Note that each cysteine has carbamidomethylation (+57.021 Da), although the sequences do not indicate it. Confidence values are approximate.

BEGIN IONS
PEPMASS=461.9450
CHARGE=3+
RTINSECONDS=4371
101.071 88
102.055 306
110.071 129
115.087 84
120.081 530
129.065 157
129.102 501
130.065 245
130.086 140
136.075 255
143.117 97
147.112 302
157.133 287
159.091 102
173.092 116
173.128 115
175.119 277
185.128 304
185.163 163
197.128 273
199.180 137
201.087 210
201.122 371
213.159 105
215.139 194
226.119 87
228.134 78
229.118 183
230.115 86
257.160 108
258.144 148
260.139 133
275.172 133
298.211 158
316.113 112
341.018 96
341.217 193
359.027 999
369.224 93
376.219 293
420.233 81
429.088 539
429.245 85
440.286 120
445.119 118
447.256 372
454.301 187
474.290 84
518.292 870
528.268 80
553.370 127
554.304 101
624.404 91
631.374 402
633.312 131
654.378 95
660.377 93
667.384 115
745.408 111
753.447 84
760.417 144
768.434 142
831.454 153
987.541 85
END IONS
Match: LALVGVAEIAATQK [confident]
Formula: C62H110N16O19
Bonds covered: 12 of 13
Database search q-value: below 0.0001
Stretches of unproven order: L1-A2
Peaks accounted for: {"147.112": "y1", "275.172": "y2", "376.219": "y3", "447.256": "y4", "518.292": "y5", "631.374": "y6", "760.417": "y7", "831.454": "y8", "987.541": "y10", "185.128": "b2", "298.211": "b3", "454.301": "b5", "553.370": "b6", "624.404": "b7", "753.447": "b8", "129.102": "y1-H2O", "130.086": "y1-NH3", "257.160": "y2-H2O", "258.144": "y2-NH3", "429.245": "y4-H2O", "157.133": "a2", "228.134": "internal-GVA", "341.217": "internal-ALVG", "101.071": "immonium Q", "102.055": "immonium E"}
Probably mixed in: AEDLVLGDVVEVK (3+), giving b2 201.087, b3 316.113, y4 474.290, b5 528.268, y7 745.408

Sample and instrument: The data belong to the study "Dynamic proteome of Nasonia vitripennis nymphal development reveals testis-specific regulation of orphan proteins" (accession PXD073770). The origin of the sample is Nasonia vitripennis. The proteins had been digested by trypsin. Measurements were performed with Q Exactive HF as the instrument.